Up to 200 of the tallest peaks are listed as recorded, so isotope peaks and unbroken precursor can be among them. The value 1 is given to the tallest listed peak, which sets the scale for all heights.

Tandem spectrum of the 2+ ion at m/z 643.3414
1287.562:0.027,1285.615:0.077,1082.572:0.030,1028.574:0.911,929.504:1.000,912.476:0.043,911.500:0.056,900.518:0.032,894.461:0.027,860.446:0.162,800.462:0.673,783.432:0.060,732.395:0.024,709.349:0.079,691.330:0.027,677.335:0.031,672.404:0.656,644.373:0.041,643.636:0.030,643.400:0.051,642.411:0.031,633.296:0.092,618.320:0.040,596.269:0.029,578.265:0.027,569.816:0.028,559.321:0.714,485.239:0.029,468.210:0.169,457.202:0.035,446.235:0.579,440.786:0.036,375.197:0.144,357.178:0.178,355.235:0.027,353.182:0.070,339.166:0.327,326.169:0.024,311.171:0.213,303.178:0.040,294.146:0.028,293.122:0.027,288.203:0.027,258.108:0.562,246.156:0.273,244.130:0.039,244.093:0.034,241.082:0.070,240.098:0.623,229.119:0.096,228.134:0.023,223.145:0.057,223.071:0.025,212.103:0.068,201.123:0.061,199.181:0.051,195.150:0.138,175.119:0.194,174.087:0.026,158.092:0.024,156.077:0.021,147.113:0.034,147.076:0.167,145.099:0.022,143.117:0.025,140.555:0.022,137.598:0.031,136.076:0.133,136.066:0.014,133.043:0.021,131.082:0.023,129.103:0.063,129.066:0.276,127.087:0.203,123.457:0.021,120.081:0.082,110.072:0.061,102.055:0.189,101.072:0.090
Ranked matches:
  EQVEQIIAEAR (0.99)
Mods: none | Formula: C54H92N16O20 | Error: +0.7 ppm | Share of listed intensity explained: 73% | Cleavages seen: 9 of 10 | Organism: Pseudomonas aeruginosa | Precursor neutral mass: 1284.668 Da | Order taken from the database: E1-Q2
Annotation: 101.072 imm. Q | 102.055 a1 | 158.092 y1-NH3 | 175.119 y1 | 201.123 int VE-CO | 228.134 int QV | 229.119 int VE | 240.098 b2-H2O | 241.082 b2-NH3 | 246.156 y2 | 258.108 b2 | 339.166 b3-H2O | 355.235 int QII | 357.178 b3 | 375.197 y3 | 446.235 y4 | 468.210 b4-H2O | 485.239 int QVEQ | 559.321 y5 | 569.816 y10-H2O(2+) | 596.269 b5-H2O | 672.404 y6 | 709.349 b6-H2O | 783.432 y7-NH3 | 800.462 y7 | 894.461 b8-NH3 | 912.476 y8-NH3 | 929.504 y8 | 1028.574 y9

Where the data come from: The origin of the sample is Pseudomonas aeruginosa BWHPSA046. Target proteins of the cyclophostin/cyclipostin analog inhibitor probe CyC32yne were captured from a total lysate of Pseudomonas aeruginosa PAO1 by click-chemistry activity-based protein profiling. Probe-treated lysate was compared with a DMSO control lysate by label-free proteomics. Sample conditions: strain: PAO1; material: total cell lysate; extract: streptavidin enrichment of desthiobiotin-clicked proteins. Digestion protease: trypsin. The peptides were measured on Q Exactive Plus. Fragment m/z values are singly charged equivalents where a charge could be assigned, and as recorded otherwise.